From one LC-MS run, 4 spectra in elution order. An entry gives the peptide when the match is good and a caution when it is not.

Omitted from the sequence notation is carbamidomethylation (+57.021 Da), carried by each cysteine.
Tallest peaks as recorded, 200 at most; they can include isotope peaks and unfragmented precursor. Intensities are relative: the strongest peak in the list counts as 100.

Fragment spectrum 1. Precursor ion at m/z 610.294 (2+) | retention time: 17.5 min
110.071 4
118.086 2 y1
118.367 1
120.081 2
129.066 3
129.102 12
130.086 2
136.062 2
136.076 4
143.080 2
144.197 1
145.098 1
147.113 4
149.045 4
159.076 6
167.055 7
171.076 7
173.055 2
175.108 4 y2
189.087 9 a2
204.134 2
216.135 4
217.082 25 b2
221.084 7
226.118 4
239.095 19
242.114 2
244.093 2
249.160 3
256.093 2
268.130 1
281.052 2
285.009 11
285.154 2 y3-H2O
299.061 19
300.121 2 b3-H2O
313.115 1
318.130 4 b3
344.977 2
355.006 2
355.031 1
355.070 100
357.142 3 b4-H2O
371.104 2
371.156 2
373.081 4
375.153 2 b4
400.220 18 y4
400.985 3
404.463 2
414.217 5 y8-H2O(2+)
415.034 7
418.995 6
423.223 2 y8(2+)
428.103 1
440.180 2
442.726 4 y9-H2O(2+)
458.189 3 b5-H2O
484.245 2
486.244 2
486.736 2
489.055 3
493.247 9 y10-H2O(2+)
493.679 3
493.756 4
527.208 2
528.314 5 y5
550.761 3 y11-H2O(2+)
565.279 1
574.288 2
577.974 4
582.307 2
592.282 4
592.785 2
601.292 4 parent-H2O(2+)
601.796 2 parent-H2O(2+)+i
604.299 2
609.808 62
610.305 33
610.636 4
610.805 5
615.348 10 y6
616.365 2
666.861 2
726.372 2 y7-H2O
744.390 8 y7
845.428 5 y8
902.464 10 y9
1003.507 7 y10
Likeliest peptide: TDTGTESKPQGV (confidence 99%)
Calculated monoisotopic mass: 1218.5728 Da; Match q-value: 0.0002; Protein: Ankyrin-2 (ANK2, Q01484); Residues: 2391-2402; Termini: one end was not made by the enzyme

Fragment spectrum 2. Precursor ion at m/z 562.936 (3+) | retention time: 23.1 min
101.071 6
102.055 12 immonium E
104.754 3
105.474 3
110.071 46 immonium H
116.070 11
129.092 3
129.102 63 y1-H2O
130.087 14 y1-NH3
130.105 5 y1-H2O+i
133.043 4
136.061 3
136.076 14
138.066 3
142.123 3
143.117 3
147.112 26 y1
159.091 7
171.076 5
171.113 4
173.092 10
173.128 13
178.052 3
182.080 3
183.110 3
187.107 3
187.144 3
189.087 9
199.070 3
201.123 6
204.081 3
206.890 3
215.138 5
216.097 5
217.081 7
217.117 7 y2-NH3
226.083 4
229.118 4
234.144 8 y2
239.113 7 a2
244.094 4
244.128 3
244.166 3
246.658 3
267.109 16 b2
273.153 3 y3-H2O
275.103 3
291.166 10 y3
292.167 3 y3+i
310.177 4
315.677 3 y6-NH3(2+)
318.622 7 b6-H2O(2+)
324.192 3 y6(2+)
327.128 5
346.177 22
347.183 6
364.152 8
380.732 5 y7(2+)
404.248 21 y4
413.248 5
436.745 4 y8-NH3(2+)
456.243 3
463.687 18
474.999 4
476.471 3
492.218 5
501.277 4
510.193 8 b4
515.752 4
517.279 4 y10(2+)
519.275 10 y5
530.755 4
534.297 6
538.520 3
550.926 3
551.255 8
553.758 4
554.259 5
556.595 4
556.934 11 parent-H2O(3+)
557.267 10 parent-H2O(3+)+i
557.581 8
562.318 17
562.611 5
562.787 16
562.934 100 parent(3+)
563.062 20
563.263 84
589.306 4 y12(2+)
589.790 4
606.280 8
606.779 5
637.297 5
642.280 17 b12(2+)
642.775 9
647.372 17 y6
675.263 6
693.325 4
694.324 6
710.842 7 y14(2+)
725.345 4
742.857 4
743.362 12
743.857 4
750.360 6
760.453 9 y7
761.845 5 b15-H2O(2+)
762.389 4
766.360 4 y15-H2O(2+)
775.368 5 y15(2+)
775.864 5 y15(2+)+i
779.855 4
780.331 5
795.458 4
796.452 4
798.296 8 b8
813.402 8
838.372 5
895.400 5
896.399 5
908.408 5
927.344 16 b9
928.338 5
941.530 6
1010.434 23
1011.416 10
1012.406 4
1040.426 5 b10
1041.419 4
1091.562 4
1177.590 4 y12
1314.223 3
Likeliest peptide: HENESGGSEIKDIGSK (confidence 99%)
Calculated monoisotopic mass: 1685.7857 Da; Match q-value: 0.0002; Protein: Reticulon-3 (RTN3, O95197); Residues: 694-709; Termini: one end was not made by the enzyme

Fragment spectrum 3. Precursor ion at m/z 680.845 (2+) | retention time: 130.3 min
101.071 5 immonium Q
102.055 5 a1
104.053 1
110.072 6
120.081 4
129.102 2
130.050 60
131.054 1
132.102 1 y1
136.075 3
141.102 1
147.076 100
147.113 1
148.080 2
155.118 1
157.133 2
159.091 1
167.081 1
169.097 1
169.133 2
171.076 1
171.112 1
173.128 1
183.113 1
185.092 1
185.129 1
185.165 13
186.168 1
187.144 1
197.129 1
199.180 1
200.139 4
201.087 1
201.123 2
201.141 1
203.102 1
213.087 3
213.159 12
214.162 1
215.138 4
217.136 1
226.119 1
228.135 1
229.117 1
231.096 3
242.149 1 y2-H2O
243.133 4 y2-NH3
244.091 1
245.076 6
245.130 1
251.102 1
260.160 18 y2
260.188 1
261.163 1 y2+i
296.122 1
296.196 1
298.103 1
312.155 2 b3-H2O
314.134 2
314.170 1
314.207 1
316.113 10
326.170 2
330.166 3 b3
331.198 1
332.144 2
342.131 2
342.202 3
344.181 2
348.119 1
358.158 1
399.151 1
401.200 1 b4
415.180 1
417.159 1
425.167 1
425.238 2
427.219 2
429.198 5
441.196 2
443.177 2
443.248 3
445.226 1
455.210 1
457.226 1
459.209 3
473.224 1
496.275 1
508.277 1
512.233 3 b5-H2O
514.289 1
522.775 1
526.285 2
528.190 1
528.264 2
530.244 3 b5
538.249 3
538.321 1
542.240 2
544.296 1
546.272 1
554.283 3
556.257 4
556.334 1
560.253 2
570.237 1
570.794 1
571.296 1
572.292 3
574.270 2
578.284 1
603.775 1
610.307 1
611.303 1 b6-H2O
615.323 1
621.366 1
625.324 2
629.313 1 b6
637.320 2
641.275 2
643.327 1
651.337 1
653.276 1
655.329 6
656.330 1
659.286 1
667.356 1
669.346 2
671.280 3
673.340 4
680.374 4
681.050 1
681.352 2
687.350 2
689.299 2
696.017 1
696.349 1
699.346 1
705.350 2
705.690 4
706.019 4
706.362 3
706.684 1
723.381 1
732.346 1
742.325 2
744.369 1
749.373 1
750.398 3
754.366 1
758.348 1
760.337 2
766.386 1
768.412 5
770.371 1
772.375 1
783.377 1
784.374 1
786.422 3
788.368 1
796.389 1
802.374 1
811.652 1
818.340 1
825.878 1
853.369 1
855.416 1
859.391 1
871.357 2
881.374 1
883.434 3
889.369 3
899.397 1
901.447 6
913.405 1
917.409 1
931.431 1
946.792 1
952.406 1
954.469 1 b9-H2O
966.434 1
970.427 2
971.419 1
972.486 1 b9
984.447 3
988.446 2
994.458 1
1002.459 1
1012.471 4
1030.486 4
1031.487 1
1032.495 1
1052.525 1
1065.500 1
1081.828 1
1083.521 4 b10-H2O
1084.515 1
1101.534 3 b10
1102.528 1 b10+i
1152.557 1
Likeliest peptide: ESIAEVTELEQI (confidence 65%)

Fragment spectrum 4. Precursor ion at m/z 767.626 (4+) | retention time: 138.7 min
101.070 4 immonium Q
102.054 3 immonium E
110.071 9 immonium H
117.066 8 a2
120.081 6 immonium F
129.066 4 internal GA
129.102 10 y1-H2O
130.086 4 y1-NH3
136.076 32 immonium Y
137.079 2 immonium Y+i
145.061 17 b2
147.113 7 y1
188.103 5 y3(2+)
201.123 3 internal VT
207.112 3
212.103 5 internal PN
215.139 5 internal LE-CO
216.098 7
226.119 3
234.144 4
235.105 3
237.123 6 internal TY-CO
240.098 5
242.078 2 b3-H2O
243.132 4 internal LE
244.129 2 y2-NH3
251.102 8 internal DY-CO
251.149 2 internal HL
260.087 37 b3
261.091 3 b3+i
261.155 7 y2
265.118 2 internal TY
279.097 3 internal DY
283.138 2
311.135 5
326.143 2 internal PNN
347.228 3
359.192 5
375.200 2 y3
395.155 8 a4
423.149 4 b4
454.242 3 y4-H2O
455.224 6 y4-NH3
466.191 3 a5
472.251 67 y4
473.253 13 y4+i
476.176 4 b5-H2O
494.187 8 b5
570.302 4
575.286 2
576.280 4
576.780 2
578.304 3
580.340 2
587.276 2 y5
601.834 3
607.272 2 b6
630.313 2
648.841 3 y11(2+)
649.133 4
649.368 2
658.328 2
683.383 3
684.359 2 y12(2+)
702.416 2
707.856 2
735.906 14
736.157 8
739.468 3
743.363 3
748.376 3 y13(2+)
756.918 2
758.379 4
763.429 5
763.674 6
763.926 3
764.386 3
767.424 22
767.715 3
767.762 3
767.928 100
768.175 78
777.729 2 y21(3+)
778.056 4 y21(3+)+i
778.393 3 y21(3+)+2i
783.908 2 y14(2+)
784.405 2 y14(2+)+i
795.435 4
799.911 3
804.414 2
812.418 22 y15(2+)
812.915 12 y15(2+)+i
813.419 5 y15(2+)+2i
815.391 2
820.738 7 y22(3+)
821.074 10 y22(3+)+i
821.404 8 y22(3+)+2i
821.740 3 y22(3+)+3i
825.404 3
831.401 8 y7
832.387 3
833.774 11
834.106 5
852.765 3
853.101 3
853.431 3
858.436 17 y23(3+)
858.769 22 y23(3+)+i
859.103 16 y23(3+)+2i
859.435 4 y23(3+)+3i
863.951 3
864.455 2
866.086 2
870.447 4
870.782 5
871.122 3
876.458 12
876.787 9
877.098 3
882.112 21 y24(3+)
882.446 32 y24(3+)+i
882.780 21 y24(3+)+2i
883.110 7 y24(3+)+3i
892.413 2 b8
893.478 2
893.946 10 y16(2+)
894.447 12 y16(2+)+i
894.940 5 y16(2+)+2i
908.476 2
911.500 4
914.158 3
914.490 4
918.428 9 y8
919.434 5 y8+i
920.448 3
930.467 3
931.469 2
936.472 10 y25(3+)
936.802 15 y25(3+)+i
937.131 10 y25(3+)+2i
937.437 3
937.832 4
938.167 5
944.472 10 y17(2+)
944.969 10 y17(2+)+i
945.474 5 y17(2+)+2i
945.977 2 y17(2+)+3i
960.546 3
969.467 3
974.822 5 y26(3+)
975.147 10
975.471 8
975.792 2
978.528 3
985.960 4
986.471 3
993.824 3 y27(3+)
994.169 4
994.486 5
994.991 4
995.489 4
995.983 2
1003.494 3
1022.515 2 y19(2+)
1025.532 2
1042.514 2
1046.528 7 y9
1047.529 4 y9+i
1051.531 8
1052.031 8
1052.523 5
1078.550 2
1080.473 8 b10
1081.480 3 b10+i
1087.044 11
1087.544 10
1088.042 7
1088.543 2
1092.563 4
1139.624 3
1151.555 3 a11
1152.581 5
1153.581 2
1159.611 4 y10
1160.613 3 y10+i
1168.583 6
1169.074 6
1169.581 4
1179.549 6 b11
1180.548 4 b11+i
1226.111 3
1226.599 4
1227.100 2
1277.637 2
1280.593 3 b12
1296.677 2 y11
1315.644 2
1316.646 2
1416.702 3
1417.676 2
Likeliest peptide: SGDYALERMGVTYGAQAHLKSPFDPNNK with an M+1 precursor (confidence 99%)
Calculated monoisotopic mass: 3065.4665 Da; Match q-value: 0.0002; Protein: Sarcosine dehydrogenase, mitochondrial (SARDH, Q9UL12); Residues: 885-912

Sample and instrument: Biological source: Homo sapiens. The sample: material: brain; extract: sarkosyl-insoluble fraction; method: label-free LC-MS/MS, Q Exactive Plus. The proteins had been digested by trypsin. Fragmentation = HCD.